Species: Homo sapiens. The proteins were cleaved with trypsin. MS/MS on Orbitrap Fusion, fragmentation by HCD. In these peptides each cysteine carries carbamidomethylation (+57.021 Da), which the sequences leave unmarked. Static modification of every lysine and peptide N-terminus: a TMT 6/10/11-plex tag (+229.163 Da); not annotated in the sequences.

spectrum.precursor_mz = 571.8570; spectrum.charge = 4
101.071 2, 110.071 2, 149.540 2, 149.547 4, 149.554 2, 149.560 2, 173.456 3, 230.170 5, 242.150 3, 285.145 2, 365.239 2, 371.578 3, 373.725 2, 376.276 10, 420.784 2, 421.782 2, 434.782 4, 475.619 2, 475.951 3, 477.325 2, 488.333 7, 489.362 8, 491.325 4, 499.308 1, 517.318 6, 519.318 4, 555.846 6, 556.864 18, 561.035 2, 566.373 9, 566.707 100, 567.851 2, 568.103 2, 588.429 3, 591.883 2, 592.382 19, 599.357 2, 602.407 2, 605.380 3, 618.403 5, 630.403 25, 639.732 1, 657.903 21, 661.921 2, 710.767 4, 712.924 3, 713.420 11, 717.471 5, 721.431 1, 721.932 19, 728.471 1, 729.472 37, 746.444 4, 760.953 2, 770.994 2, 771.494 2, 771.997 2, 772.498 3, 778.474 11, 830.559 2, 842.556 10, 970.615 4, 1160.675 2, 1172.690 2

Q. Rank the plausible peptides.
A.
1. LSSLVIQMAHKEIK | firm

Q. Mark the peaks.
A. y1 at 376.276, y2 at 489.362, y3 at 618.403, y4^2 at 488.333, y5^2 at 556.864, y5^3 at 371.578, y6^2 at 592.382, y7^2 at 657.903, y8^2 at 721.932, y9^2 at 778.474, y9^3 at 519.318, b3 at 517.318, b4 at 630.403, b5 at 729.472, b6 at 842.556, b7 at 970.615, b9 at 1172.690, b12^3 at 599.357, y8-H2O^2 at 712.924, y8-NH3^2 at 713.420, b3-H2O at 499.308, a4 at 602.407, IQ internal at 242.150, Q immonium at 101.071, H immonium at 110.071, whole tag at 230.170

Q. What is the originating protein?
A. A-kinase anchor protein 4 (AKAP4, Q5JQC9), residues 224 to 237.

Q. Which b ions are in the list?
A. b3, b4, b5, b6, b7, b9 and b12.

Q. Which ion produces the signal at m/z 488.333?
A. Identity of m/z 488.333: y4^2 - the last 4 residues (KEIK), charge 2+.